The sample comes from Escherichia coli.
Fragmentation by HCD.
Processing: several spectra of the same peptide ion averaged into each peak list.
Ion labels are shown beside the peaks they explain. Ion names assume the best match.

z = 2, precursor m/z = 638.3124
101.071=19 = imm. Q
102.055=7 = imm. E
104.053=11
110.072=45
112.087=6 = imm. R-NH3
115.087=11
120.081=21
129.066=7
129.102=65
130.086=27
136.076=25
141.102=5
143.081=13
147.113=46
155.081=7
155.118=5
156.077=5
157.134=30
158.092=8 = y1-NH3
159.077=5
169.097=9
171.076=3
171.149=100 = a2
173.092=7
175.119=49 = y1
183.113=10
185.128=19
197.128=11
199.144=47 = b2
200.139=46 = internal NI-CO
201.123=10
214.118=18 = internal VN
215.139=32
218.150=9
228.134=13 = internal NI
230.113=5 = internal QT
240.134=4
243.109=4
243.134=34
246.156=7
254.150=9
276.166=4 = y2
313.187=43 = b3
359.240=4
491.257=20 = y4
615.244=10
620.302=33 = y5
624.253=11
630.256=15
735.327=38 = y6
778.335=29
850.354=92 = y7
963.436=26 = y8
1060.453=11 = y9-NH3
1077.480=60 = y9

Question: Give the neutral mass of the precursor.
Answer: In daltons, 1274.610, from (m/z − 1.00728) × 2.

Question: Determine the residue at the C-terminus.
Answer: Arginine, R.

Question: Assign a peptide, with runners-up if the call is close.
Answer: VVNIDDESQTR
Probability correct: 0.99

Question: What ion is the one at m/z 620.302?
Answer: The peak at m/z 620.302 comes from y5, that is, the last 5 residues (ESQTR), charge 1+.

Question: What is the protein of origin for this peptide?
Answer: Uncharacterized protein YphH (yphH, P76586), residues 57 to 67.

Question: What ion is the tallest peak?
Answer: The ion a2 accounts for m/z 171.149: the first 2 residues (VV), charge 1+, minus CO.

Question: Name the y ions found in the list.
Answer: y1, y2, y4, y5, y6, y7, y8 and y9.